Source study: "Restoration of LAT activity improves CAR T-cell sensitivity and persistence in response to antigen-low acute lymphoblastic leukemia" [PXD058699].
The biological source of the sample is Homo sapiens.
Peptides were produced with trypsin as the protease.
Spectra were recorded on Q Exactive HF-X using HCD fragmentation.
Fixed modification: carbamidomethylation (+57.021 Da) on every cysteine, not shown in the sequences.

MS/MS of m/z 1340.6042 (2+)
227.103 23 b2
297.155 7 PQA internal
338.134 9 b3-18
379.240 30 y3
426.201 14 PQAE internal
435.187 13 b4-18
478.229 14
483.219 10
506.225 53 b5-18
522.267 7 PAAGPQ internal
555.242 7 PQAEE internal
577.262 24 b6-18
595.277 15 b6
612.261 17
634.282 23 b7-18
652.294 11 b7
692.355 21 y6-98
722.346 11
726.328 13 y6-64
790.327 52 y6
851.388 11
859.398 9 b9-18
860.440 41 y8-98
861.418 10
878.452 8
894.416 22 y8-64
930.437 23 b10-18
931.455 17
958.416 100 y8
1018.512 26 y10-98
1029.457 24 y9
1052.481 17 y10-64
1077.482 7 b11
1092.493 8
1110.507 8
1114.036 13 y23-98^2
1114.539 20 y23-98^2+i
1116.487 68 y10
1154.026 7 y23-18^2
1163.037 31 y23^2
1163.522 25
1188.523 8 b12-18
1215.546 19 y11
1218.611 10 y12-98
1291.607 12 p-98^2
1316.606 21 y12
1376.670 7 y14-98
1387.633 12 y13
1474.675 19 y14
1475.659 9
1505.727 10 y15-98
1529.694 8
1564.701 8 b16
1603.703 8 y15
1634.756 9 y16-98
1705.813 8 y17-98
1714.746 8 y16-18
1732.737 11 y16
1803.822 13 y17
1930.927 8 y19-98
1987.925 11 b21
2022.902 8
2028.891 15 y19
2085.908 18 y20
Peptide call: EPEPAAGPQAEESATVSAPAPM(+15.99)S(+79.97)PTR(+6.02)
Estimated probability: 99%
Mods: oxidation on M22, phosphorylation on S23 and a heavy SILAC label on R26
Theoretical neutral mass: 2679.1831 Da
Precursor mass error: +4.0 ppm
Backbone bonds with an ion: 17 of 25
Protein match: Sodium channel modifier 1 (SCNM1, Q9BWG6)
Residues: 161-186
Taxon: Homo sapiens
Measured neutral mass: 2679.194 Da